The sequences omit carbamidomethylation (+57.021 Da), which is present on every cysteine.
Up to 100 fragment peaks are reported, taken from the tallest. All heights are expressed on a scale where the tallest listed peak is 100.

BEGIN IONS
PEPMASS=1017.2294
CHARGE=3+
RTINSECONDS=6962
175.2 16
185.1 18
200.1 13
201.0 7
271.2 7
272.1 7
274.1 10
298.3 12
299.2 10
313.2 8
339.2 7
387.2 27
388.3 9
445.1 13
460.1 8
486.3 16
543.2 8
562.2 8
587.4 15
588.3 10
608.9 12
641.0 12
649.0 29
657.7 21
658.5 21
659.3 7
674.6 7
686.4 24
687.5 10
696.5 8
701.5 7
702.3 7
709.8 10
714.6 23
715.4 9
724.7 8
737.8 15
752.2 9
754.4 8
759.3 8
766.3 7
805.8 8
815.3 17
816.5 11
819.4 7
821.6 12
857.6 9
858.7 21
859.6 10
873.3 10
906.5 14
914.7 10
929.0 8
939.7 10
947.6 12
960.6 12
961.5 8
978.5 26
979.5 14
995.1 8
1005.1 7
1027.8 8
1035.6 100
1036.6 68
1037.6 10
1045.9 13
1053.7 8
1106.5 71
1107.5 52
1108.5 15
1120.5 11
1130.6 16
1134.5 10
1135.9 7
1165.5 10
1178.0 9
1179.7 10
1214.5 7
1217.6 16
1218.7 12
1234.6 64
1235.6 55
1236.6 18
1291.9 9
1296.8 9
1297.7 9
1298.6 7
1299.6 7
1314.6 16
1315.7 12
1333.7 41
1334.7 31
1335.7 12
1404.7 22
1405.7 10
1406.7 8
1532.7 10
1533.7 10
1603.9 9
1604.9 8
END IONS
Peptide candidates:
  IAIFGATGQTGLTTLAQAVQAGYEVTVLVR with an M+1 precursor: 0.80
  IAIFGATGQTGLTTLAQAVQ(+0.98)AGYEVTVLVR: 0.05
  anything else: 0.15
From protein: Flavin reductase (NADPH) (BLVRB, P30043)
Protein positions: 6-35
Assigned peaks (best match):
175.2 → y1
185.1 → b2
274.1 → y2
298.3 → b3
387.2 → y3
388.3 → y3 13C
486.3 → y4
587.4 → y5
686.4 → y6
687.5 → y6 13C
714.6 → b15-18^2
815.3 → y7
816.5 → y7 13C
858.7 → b18^2 or y16^2
978.5 → y8
979.5 → y8 13C
1035.6 → y9
1036.6 → y9 13C
1106.5 → y10
1107.5 → y10 13C
1130.6 → b12
1214.5 → b13-17
1217.6 → y11-17
1218.7 → y11-17 13C
1234.6 → y11
1235.6 → y11 13C
1314.6 → b14-18
1333.7 → y12
1334.7 → y12 13C
1404.7 → y13
1405.7 → y13 13C
1532.7 → y14
1533.7 → y14 13C
1603.9 → y15
1604.9 → y15 13C

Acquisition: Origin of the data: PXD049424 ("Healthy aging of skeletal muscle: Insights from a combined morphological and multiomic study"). Organism of origin: Homo sapiens. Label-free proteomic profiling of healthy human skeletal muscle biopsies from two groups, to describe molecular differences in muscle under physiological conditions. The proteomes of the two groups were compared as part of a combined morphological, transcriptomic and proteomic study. The protein sample was treated with trypsin for digestion. Spectra were recorded on Orbitrap Fusion Lumos using HCD fragmentation. MS2 resolution: low (0.5 m/z tolerance).